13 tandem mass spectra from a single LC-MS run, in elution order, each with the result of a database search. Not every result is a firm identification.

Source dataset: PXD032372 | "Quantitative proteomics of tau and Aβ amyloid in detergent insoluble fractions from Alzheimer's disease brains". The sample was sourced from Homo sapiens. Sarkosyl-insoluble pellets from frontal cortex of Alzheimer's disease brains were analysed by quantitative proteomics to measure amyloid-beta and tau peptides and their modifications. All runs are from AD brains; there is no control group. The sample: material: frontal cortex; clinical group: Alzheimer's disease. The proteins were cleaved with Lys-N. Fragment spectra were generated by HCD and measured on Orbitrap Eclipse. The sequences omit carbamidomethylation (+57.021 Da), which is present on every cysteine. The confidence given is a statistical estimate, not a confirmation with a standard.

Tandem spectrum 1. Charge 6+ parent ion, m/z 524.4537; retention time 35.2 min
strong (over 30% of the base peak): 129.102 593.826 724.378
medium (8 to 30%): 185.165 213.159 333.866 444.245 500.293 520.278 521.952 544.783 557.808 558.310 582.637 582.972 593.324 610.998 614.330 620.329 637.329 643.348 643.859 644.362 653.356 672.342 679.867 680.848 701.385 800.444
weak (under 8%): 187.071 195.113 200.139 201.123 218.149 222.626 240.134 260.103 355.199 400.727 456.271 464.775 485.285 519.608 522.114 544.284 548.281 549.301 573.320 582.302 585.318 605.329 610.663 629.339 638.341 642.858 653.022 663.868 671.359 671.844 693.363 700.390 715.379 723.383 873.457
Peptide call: KREQMERRLRTWLERELDALRTQQ [low, 40%]; else RDRKRRSRSRDRRNRDQRSASRDR [very low, 5%]
More than one sequence is compatible with the scan.
Ions assigned, taking the likeliest candidate:
557.808 b8++
558.310 b8++ isotope
605.329 b9-H2O++
614.330 b9++
638.341 b14+++
679.867 y11++

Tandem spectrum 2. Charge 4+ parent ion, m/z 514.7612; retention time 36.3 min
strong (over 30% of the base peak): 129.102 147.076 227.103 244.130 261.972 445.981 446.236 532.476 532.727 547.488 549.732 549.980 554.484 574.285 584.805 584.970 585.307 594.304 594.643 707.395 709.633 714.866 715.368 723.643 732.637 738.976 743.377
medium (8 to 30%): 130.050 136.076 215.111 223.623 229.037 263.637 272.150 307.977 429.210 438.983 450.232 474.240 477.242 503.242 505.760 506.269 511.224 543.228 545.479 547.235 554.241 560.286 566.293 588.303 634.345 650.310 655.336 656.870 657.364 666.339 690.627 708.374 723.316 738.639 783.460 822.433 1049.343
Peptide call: no confident match

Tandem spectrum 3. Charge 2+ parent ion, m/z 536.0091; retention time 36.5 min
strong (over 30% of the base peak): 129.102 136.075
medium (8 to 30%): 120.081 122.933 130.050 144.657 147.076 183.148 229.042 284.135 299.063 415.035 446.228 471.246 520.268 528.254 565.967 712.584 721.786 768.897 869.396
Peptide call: unassigned

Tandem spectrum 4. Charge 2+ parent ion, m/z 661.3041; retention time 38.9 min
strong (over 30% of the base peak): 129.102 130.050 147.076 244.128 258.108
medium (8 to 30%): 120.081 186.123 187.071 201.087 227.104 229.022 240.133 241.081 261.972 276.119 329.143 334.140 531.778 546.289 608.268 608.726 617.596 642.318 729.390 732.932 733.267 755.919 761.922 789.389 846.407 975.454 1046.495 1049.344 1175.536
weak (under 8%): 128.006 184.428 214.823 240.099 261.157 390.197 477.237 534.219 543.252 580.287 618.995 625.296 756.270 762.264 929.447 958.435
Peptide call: none found

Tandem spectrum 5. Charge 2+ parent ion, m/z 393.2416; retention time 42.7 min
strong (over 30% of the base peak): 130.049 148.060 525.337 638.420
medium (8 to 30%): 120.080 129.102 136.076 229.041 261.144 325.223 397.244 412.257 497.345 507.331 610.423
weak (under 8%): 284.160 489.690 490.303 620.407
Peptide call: KPVSLLE [medium, 80%]
Ions assigned:
130.049 y1-H2O
148.060 y1
261.144 y2
284.160 internal PVS
325.223 b3
397.244 internal PVSL
412.257 b4
497.345 a5
507.331 b5-H2O
525.337 b5
610.423 a6
620.407 b6-H2O
638.420 b6

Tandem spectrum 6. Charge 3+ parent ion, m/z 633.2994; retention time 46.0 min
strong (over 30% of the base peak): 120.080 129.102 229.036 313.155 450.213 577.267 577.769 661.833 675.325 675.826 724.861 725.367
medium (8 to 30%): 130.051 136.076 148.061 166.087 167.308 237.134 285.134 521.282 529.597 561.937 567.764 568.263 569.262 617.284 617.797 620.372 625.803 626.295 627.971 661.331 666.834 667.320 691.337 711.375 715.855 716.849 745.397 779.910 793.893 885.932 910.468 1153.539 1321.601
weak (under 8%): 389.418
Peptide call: not identified

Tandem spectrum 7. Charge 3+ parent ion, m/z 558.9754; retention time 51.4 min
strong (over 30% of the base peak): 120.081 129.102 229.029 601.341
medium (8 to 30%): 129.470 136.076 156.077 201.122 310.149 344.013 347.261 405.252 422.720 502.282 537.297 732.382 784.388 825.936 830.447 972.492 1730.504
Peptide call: KKIQMSNLMNQARL [fairly high, 90%]
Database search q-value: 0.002
Source protein: V-type proton ATPase subunit E 1 (ATP6V1E1, P36543)
Location: 68-81
Species: Homo sapiens
Ions assigned:
129.102 b2++
601.341 y5
732.382 y6
830.447 b7

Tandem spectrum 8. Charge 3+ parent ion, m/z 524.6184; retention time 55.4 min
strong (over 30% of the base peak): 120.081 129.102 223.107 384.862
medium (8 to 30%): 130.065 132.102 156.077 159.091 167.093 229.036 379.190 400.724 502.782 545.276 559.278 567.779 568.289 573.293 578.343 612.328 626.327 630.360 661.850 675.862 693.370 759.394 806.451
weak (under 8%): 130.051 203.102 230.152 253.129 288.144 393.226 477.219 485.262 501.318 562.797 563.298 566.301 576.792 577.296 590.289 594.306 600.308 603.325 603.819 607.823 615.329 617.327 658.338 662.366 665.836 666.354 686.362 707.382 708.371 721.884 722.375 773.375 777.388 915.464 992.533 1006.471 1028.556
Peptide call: KKEEGLTENTGLPR [very low, 30%]
Ions assigned:
129.102 b2++
594.306 b11++
658.338 y12++
722.375 y13++
915.464 b8

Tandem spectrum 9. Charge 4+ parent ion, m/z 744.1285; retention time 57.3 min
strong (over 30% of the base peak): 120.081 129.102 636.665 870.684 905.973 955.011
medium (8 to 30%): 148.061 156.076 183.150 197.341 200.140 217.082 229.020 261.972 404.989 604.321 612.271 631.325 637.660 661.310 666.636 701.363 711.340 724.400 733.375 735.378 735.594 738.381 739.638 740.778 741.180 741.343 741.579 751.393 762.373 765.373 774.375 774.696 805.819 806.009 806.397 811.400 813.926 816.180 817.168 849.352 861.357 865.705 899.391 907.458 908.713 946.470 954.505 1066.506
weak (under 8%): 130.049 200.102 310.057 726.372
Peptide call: KAPAGQEEPGTPPSSPLSAEQLDRIQRN [low, 60%]
Ions assigned:
200.140 b2
604.321 y16+++
636.665 y17+++
739.638 prec-H2O++++
811.400 b8
813.926 y14++
905.973 y16++
954.505 y17++
955.011 y17++ isotope
1066.506 b11

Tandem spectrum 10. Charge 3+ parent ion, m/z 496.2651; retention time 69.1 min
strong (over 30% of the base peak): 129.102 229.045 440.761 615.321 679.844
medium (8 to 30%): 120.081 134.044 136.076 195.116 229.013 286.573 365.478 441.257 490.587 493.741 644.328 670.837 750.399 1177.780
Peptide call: unidentified

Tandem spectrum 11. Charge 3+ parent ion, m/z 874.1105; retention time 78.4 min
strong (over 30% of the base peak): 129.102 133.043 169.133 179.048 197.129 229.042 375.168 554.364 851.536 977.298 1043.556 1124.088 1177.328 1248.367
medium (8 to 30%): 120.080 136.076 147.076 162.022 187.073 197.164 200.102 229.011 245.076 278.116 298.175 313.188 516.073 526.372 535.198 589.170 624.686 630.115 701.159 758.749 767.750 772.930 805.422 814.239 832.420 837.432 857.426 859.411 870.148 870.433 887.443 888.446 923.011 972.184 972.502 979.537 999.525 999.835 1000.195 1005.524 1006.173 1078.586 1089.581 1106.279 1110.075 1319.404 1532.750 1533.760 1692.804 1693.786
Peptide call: KIQALPTVPVTEEHVGSGLECPVC [fairly high, 90%]
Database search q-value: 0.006
Source protein: E3 ubiquitin-protein ligase RNF126 (RNF126, Q9BV68)
Location: 209-232
Species: Homo sapiens
Ions assigned:
133.043 immonium C(cam)
179.048 y1
278.116 y2
298.175 internal PTV
313.188 internal IQA
375.168 y3
526.372 a5
535.198 y4
554.364 b5
851.536 b8
1043.556 b20++

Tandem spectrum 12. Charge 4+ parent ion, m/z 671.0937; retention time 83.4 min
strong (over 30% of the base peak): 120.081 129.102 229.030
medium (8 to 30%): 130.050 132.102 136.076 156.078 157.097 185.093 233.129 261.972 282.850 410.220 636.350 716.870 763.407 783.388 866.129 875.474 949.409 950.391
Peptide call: not identified

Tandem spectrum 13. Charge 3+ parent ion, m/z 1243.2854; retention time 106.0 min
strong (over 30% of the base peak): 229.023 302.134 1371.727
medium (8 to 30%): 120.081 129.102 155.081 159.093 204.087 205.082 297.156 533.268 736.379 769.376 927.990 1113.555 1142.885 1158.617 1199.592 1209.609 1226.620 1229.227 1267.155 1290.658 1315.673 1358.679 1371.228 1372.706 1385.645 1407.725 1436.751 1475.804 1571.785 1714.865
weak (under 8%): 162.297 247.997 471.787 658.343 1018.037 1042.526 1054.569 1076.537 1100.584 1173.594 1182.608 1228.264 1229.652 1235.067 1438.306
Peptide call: KLVSDDLDSSLANLVGNLGIGNGTTKNDVNWSQPGE [low, 60%]
Ions assigned:
159.093 immonium W
205.082 y2
302.134 y3
658.343 b6
736.379 b14++
927.990 b18++
1173.594 b11
1226.620 b12-H2O
1358.679 b13